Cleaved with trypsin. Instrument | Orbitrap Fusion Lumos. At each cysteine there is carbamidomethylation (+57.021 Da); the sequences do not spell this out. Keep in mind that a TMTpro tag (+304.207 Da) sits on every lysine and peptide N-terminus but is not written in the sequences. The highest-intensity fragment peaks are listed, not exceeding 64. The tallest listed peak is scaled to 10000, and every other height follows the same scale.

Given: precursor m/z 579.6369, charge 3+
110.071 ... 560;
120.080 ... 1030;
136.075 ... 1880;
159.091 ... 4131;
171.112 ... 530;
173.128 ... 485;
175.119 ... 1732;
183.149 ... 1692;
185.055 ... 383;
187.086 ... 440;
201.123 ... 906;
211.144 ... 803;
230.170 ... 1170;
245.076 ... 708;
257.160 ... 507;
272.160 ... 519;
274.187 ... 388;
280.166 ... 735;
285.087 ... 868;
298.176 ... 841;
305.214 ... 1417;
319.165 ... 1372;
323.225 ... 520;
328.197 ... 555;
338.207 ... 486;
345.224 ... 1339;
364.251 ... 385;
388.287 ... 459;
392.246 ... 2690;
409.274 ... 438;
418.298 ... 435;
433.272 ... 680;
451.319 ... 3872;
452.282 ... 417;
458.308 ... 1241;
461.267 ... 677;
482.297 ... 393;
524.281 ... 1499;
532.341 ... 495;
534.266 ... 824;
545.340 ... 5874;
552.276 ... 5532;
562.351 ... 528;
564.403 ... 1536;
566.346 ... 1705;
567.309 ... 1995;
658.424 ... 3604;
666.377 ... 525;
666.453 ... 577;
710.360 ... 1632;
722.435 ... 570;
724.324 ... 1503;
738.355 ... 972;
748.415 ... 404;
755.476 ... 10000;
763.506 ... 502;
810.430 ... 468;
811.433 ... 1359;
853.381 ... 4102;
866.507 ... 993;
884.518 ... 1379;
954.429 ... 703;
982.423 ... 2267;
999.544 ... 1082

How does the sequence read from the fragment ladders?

A neutral mass of 1735.889 Da follows from the precursor at m/z 579.6369 with charge 3+.

Stepping through the y ions from the C-terminus, beginning from water plus a proton (19.018):
y1 175.119: +156.101 = R
y2 274.187: +99.068 = V
y3 345.224: +71.037 = A
y4 458.308: +113.084 = L/I
y5 545.340: +87.032 = S
y6 658.424: +113.084 = L/I
y7 755.476: +97.052 = P
y8 884.518: +129.042 = E
y9 999.544: +115.026 = D
End of the y ladder to MH+: 737.35 = a stretch that the mass alone does not identify

b series, read from the N-terminus, beginning at a proton (1.007):
b1 392.246: +391.239 = S with the terminal +304.21
b2 552.276: +160.030 = C(+57.02)
b3 738.355: +186.079 = W
b4 853.381: +115.026 = D
b5 982.423: +129.042 = E

Match = SCWDEPLSIAVR, mass (calc.) = 1735.889 Da. The mass differences alone cannot distinguish L from I.

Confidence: 0.99
Annotation:
* 755.48 = y7
* 545.34 = y5
* 552.28 = b2
* 159.09 = imm. W
* 853.38 = b4
* 658.42 = y6
* 392.25 = b1
* 982.42 = b5
* 175.12 = y1
* 183.15 = int(PL-CO)
* 710.36 = a3
* 524.28 = a2
* 305.21 = tag ion
* 884.52 = y8
* 345.22 = y3
* 458.31 = y4
* 999.54 = y9
* 866.51 = y8-H2O
* 738.36 = b3
* 201.12 = int(LS)
* 298.18 = int(PLS)
* 534.27 = b2-H2O
* 211.14 = int(PL)
* 280.17 = int(PLS-H2O)
* 245.08 = int(DE)
* 954.43 = a5
* 328.20 = y3-NH3
* 171.11 = int(AV)
* 272.16 = int(SIA)
* 257.16 = y2-NH3
* 173.13 = int(LS-CO)
* 482.30 = int(PLSIA)
* 274.19 = y2
* 364.25 = a1